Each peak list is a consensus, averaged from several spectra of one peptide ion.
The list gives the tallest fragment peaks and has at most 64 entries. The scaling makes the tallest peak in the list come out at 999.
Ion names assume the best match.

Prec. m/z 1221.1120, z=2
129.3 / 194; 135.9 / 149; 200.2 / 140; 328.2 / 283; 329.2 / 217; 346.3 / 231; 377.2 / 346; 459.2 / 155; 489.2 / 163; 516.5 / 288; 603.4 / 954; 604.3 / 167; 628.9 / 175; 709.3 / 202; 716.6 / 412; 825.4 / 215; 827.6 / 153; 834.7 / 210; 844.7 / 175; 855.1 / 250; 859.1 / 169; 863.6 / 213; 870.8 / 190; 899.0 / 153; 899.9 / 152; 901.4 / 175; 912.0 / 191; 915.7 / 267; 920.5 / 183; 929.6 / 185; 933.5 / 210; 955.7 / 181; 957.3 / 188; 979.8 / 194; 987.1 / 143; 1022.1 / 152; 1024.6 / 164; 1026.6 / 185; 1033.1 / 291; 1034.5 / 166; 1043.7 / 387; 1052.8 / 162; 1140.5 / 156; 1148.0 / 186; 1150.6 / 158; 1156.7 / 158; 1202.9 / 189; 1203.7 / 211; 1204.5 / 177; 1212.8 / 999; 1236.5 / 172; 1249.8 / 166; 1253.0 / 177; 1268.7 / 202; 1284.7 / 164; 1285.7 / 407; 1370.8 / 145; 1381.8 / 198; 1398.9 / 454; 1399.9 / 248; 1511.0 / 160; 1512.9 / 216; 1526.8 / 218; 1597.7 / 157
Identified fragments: y1-H2O at 129.3, y2-H2O at 200.2, y3 at 346.3, b3 at 377.2, y5 at 516.5, y6 at 603.4, y6+i at 604.3, y7 at 716.6, y8-NH3 at 827.6, y8 at 844.7, b15(2+) at 863.6, y9 at 915.7, b8 at 929.6, b9-NH3 or y10-NH3 at 1026.6, y19(2+) at 1033.1, y10 at 1043.7, b10-NH3 at 1140.5, y11 at 1156.7, b11-NH3 at 1268.7, b11 at 1285.7, b12-NH3 or y13-NH3 at 1381.8, y13 at 1398.9, y13+i at 1399.9, y14 at 1512.9, b13 at 1526.8, b14 at 1597.7
Peptide: FNDLSTNHNNQLQAQISGLQAK, 0.99
Modified residues: none; Calculated mass: 2440.2095 Da; Intensity explained: 48%; Residues whose order the peaks leave open: F1-D3, L4-H8, N10-Q11, G18-L19, Q20-K22

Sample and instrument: The sample derives from Zea mays. Precursors were fragmented using HCD. Expect fragment mass errors of up to 0.5 m/z.